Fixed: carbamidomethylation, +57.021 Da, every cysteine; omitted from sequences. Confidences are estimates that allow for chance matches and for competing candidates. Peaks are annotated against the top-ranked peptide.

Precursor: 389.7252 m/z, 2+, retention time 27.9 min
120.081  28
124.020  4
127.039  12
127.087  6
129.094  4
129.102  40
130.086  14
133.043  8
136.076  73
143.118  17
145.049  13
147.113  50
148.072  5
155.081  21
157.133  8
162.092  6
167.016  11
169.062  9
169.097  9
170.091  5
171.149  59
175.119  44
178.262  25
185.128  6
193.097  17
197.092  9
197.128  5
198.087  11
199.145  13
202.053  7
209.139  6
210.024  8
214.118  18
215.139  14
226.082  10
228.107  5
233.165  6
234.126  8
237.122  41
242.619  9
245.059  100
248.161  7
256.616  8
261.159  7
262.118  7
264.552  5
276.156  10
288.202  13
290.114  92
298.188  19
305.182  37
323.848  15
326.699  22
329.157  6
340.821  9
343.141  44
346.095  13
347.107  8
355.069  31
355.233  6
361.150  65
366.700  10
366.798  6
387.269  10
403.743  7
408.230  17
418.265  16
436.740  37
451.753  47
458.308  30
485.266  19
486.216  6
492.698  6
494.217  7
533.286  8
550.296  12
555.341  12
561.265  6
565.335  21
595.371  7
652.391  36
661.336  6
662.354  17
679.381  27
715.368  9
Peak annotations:
147.11: y1
248.16: y2
305.18: y3
418.27: y4
565.34: y5
679.38: y6
214.12: b2
129.10: y1-H2O
130.09: y1-NH3
662.35: y6-NH3
197.09: b2-NH3
120.08: immonium F
ID: VNFIGTK - 99%
Modifications: none | Formula: C36H59N9O10 | Monoisotopic mass: 777.4385 Da | Precursor error: -3.4 ppm | Bonds covered: 6 of 6 | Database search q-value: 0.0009 | From protein: Sterol-4-alpha-carboxylate 3-dehydrogenase, decarboxylating (Nsdhl, Q9R1J0) | Position in protein: 109-115 | Species: Mus musculus | Observed mass: 777.436 Da

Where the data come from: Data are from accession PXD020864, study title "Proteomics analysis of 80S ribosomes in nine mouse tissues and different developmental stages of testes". The sample originates from Mus musculus. Sample details: material: liver; time: adult; extract: 80S ribosome (monosome) proteins. Cleavage enzyme: trypsin. For these measurements the instrument was Orbitrap Fusion Lumos and fragmentation was done by HCD.